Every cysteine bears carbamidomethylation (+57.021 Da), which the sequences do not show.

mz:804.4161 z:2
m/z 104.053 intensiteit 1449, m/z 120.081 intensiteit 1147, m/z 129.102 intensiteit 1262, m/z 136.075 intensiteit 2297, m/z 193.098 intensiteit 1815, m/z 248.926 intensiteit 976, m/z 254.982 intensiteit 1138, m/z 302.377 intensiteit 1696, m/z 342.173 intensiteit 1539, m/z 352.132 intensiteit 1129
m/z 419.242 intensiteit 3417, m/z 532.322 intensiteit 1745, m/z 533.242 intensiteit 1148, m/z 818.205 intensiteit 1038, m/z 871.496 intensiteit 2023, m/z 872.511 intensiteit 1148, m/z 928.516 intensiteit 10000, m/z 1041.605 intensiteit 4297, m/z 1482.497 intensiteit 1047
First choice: GYMSQLGPIEIPFR
How sure: 0.90
Chemical formula: C74H114N18O20S
Calculated monoisotopic mass: 1606.8177 Da
Mass error: -0.1 ppm
Matched intensity: 73%
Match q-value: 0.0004
Measured neutral mass: 1606.818 Da
Order taken from the database: G1-M3, S4-Q5, P8-E10, P12-R14
Assignments:
| m/z | ion |
|---|---|
| 419.242 | y3 |
| 532.322 | y4 |
| 871.496 | y7 |
| 928.516 | y8 |
| 1041.605 | y9 |
| 352.132 | b3 |
| 193.098 | a2 |
| 104.053 | Imm-M |
| 120.081 | Imm-F |
| 136.075 | Imm-Y |

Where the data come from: Peptides were produced with trypsin as the protease. Instrument = Orbitrap Fusion. Fragments with a clear isotope pattern were recalculated as singly charged ions.